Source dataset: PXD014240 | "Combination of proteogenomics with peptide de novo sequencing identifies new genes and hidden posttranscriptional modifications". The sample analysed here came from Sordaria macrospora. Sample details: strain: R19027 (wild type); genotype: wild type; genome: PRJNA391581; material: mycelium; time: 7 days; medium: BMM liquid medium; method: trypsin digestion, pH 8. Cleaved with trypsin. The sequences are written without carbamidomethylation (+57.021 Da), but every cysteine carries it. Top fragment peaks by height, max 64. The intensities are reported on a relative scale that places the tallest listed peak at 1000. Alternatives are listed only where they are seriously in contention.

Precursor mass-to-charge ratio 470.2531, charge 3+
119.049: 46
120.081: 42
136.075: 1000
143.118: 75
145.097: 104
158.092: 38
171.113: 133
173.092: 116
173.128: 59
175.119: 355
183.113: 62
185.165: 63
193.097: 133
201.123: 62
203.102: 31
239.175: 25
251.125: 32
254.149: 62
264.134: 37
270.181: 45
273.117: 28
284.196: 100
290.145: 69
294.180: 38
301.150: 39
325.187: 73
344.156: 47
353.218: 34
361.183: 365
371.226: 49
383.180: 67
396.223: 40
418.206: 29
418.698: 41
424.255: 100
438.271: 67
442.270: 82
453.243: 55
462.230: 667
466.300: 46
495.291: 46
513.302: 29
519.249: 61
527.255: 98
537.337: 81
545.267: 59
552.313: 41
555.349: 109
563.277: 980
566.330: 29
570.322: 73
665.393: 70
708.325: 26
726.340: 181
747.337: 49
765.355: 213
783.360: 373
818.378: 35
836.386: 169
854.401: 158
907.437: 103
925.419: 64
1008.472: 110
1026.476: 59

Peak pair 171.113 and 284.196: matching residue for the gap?
Observed difference: 113.083. Matching residue: leucine or isoleucine (L/I). Residue mass: 113.084.

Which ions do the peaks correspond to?
136.075,immonium Y
143.118,a2
145.097,internal TA-CO
158.092,y1-NH3
171.113,b2
173.092,internal TA
173.128,internal VT-CO
175.119,y1
183.113,internal VT-H2O
201.123,internal VT
203.102,internal TT
270.181,internal GIV
273.117,y2-NH3
284.196,b3
290.145,y2
301.150,internal TAAG
344.156,y3-NH3
361.183,y3
371.226,internal GIVT
383.180,y7-H2O^2
418.698,y8-H2O^2
462.230,y4
466.300,b5-H2O
537.337,b6-H2O
545.267,y5-H2O
555.349,b6
563.277,y5
665.393,b8-H2O
708.325,y6-H2O
726.340,y6
765.355,y7-H2O
783.360,y7
836.386,y8-H2O
854.401,y8
1008.472,y10-H2O
1026.476,y10

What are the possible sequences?
IGIVTAAGYTTADR - 99%